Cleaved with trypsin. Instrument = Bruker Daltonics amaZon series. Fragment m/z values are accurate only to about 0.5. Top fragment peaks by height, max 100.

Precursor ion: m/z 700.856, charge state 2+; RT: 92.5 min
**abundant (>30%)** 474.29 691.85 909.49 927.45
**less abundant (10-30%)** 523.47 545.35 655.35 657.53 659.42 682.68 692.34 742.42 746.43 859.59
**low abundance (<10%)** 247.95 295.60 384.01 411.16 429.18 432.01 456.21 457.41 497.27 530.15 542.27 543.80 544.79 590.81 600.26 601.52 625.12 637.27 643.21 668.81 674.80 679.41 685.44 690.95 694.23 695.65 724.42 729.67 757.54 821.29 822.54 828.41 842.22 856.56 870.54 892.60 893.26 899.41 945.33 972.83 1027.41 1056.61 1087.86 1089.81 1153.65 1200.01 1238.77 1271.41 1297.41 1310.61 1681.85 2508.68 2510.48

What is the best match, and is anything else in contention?
EAIDILSNAPETK - 99%

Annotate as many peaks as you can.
{"411.16": "b4-H2O", "429.18": "b4", "456.21": "y4-H2O", "474.29": "y4", "542.27": "b5", "545.35": "y5", "637.27": "b6-H2O", "655.35": "b6", "659.42": "y6", "691.85": "p-H2O^2", "724.42": "b7-H2O", "742.42": "b7", "746.43": "y7", "856.56": "b8", "859.59": "y8", "909.49": "b9-H2O", "927.45": "b9", "1153.65": "b11"}

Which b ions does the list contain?
b4, b5, b6, b7, b8, b9 and b11.

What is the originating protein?
Formylmethanofuran dehydrogenase subunit E domain-containing protein (dnm_057640, A0A975BQA2), residues 54 to 66.

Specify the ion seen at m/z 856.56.
m/z 856.56, ion b8, the first 8 residues (EAIDILSN), charge 1+.

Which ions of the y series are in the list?
y4, y5, y6, y7 and y8.